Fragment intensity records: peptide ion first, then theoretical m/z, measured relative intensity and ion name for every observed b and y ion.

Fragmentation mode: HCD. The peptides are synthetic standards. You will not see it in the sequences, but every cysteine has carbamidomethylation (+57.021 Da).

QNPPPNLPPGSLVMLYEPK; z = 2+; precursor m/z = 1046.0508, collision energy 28
1) picco 243.1088 int. 3 [b2+]
2) picco 244.1656 int. 5 [y2+]
3) picco 340.1616 int. 2 [b3+]
4) picco 437.2143 int. 1 [b4+]
5) picco 665.8574 int. 1 [y12++]
6) picco 761.3940 int. 1 [b7+]
7) picco 827.9473 int. 3 [y15++]
8) picco 876.4737 int. 11 [y16++]
9) picco 925.0001 int. 100 [y17++]
10) picco 1233.6548 int. 1 [y11+]
11) picco 1330.7075 int. 17 [y12+]

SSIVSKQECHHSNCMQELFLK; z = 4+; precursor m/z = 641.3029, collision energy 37
1) picco 147.1128 int. 100 [y1+]
2) picco 175.0713 int. 61 [b2+]
3) picco 260.1969 int. 79 [y2+]
4) picco 288.1554 int. 36 [b3+]
5) picco 407.2653 int. 55 [y3+]
6) picco 520.3494 int. 43 [y4+]
7) picco 647.3038 int. 9 [b11++]
8) picco 649.3920 int. 39 [y5+]
9) picco 703.8314 int. 8 [y11++]
10) picco 725.9959 int. 19 [y17+++]
11) picco 747.8413 int. 21 [b13++]
12) picco 777.4505 int. 37 [y6+]
13) picco 827.8567 int. 9 [b14++]
14) picco 908.4910 int. 7 [y7+]
15) picco 980.9268 int. 12 [y15++]
16) picco 1068.5216 int. 8 [y8+]
17) picco 1088.4902 int. 11 [y17++]
18) picco 1156.5415 int. 10 [b10+]
19) picco 1269.5966 int. 8 [y10+]
20) picco 1406.6555 int. 9 [y11+]

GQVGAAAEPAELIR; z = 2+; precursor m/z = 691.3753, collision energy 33
1) picco 175.1190 int. 11 [y1+]
2) picco 186.0873 int. 100 [b2+]
3) picco 285.1557 int. 13 [b3+]
4) picco 288.2030 int. 3 [y2+]
5) picco 342.1772 int. 4 [b4+]
6) picco 401.2871 int. 9 [y3+]
7) picco 413.2143 int. 7 [b5+]
8) picco 484.2514 int. 5 [b6+]
9) picco 530.3297 int. 2 [y4+]
10) picco 555.2885 int. 3 [b7+]
11) picco 598.8353 int. 1 [y12++]
12) picco 601.3668 int. 2 [y5+]
13) picco 684.3311 int. 2 [b8+]
14) picco 698.4196 int. 92 [y6+]
15) picco 827.4622 int. 36 [y7+]
16) picco 898.4993 int. 64 [y8+]
17) picco 969.5364 int. 59 [y9+]
18) picco 1040.5735 int. 18 [y10+]
19) picco 1097.5950 int. 79 [y11+]
20) picco 1196.6633 int. 23 [y12+]